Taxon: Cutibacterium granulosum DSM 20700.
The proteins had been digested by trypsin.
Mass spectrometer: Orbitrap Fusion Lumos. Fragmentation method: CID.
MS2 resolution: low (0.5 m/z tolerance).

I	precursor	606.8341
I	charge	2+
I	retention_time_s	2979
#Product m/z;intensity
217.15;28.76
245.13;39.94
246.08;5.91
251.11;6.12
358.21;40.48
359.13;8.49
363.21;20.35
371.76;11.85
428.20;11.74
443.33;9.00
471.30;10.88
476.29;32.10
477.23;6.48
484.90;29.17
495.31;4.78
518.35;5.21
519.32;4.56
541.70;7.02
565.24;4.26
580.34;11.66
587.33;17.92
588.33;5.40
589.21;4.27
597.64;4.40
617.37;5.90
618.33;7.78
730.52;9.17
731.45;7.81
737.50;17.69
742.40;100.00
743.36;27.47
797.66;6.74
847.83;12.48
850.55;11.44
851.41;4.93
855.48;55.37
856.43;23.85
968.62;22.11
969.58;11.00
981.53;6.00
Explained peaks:
ion	m/z
y3	363.21
y4	476.29
y6	742.40
y6^2+	371.76
y7	855.48
y7^2+	428.20
y8	968.62
y8^2+	484.90
b2	245.13
b3	358.21
b4	471.30
b6	737.50
b7	850.55
b8	981.53
y5-18	587.33
a2	217.15
a4	443.33
a5	580.34
b3 13C	359.13
y4 13C	477.23
y6 13C	743.36
b7 13C	851.41
y7 13C	856.43
y8 13C	969.58
Top candidate: MLIIHEIMGR
Posterior probability: 99%
Elemental formula: C53H93N15O13S2
Calculated monoisotopic mass: 1211.6519 Da
Error: +1.5 ppm
Explained intensity: 85%
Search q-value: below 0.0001
Protein match: Pyrophosphate--fructose 6-phosphate 1-phosphotransferase (pfp, U1FG64)
Neutral mass: 1211.654 Da
Residues the ladder does not order: M1-L2, H5-E6, G9-R10